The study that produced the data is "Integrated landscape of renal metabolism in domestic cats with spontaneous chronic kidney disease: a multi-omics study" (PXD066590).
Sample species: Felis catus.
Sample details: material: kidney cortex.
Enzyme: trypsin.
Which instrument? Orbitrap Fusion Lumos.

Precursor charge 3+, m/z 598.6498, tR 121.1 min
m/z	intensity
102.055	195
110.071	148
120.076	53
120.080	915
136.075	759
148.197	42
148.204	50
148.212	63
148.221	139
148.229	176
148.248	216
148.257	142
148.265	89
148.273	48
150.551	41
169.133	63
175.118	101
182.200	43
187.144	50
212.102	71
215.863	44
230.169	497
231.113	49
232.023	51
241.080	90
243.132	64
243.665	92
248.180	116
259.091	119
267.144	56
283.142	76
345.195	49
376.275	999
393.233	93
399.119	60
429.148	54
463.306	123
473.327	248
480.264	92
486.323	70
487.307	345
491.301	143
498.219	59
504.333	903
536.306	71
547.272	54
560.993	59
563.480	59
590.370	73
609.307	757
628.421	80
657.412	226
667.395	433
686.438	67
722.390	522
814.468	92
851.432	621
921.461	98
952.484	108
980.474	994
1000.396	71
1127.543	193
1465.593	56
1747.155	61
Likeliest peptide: [TMT6plex]-YSEIEEFYQK[TMT6plex]
Reliability: firm, 99%
Calculated monoisotopic mass: 1792.9289 Da
Error: -0.7 ppm
Bonds covered: 9 of 9
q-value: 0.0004
Protein: PX domain-containing protein (HS1BP3, A0ABI7X2Y6)
Neutral mass: 1792.928 Da
Peak annotations:
y1 376.28
b6 980.47
imm F 120.08
y2 504.33
imm Y 136.08
b3 609.31
b5 851.43
b4 722.39
intact tag 230.17
y3 667.40
y2-NH3 487.31
imm E 102.06
b7 1127.54
internal EE 259.09
a6 952.48
b1 393.23
b2 480.26
y4 814.47
internal EE-H2O 241.08
y2-H2O 486.32
internal EI 243.13